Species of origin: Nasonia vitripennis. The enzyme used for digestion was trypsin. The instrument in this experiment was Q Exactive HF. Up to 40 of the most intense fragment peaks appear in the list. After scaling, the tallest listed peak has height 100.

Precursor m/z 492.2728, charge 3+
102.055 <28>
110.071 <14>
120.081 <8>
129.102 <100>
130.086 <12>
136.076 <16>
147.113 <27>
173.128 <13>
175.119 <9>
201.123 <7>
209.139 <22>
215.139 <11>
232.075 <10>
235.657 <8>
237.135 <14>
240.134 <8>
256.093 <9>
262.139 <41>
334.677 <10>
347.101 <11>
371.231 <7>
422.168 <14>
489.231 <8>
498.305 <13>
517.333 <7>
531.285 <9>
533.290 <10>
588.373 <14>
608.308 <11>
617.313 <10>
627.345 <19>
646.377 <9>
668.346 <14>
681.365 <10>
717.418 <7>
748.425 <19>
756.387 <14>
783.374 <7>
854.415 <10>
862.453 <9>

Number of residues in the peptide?
Number of residues: 12.

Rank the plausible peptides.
{"LKELESELEKEK": "confident"}

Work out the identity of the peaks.
m/z 102.055: immonium E
m/z 129.102: y1-H2O
m/z 130.086: y1-NH3
m/z 147.113: y1
m/z 371.231: b3
m/z 533.290: y4
m/z 608.308: y10-H2O++
m/z 617.313: y10++
m/z 646.377: y5
m/z 681.365: y11++
m/z 862.453: y7

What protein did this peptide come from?
Endoplasmic reticulum transmembrane protein (100116814, K7J2I9), residues 177 to 188.

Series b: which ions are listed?
b3.

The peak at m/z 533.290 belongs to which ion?
m/z 533.290 is identified as y4, representing the last 4 residues (EKEK), charge 1+.